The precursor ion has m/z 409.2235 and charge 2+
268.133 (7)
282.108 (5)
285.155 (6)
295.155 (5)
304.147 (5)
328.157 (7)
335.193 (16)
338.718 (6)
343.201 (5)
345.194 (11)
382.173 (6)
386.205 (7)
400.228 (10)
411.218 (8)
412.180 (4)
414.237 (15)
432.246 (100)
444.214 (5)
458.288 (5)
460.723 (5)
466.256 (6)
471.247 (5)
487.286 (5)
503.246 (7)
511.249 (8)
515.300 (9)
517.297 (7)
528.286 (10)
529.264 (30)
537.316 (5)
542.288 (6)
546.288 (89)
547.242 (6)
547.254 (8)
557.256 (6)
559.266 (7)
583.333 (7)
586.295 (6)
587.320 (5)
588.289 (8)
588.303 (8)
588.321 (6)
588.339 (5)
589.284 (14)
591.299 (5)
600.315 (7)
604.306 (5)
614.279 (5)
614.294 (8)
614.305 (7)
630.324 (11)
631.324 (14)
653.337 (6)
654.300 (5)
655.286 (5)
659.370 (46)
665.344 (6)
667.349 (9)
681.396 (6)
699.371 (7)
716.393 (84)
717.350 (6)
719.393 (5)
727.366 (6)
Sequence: TGINPSTK
Match probability: 99%
PTMs: none | Intensity explained: 52% | Residues whose order the peaks leave open: S6-K8
Ions assigned: 285.155 internal GIN; 335.193 y3; 386.205 b4; 414.237 y4-18; 432.246 y4; 529.264 y5-17; 546.288 y5; 659.370 y6; 699.371 y7-17; 716.393 y7

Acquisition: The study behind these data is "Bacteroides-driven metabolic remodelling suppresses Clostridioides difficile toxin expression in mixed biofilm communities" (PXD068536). The sample was prepared from Phocaeicola dorei CL02T00C15. Cleavage enzyme: trypsin. Data acquired on timsTOF Pro.